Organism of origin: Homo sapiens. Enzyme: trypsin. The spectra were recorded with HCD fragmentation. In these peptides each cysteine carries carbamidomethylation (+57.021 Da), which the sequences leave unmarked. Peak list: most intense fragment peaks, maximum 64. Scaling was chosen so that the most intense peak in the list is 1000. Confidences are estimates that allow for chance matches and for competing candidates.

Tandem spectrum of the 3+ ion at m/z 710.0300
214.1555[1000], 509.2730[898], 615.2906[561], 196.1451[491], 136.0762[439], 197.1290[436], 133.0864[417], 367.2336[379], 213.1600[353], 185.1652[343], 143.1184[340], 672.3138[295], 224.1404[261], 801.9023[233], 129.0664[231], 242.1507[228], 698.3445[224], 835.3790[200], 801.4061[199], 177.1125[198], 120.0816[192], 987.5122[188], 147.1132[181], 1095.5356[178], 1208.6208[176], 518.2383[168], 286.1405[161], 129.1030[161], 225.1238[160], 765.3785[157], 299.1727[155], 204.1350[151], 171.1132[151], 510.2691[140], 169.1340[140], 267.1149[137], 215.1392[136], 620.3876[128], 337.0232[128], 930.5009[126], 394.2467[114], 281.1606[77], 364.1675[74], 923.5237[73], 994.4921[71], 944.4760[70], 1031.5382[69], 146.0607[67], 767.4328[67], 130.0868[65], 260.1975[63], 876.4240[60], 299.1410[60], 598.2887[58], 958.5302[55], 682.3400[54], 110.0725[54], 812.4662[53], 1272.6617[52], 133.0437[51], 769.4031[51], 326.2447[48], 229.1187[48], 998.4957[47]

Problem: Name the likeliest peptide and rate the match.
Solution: QIGIDPPRGVLM(ox)YGPPGCGK
ID confidence: firm, 99%

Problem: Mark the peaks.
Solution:
214.16 a2
509.27 b5-H2O
615.29 y6
136.08 imm. Y
213.16 internal VL
185.17 internal VL-CO
143.12 internal IG-CO
672.31 y7
224.14 b2-H2O
801.90 y15++ isotope
242.15 b2
835.38 y8
801.41 y15++
147.11 y1
518.24 y5
286.14 internal GID
129.10 y1-H2O
225.12 b2-NH3
299.17 b3
204.14 y2
171.11 internal IG
620.39 internal PPRGVL
394.25 b4-H2O
281.16 b3-H2O
364.17 y3
130.09 y1-NH3
133.04 imm. C(cam)
769.40 y15-CH4SO++
229.12 internal ID

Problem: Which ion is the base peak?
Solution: The ion observed at m/z 214.1555 is a2. It represents the first 2 residues (QI), charge 1+, minus CO.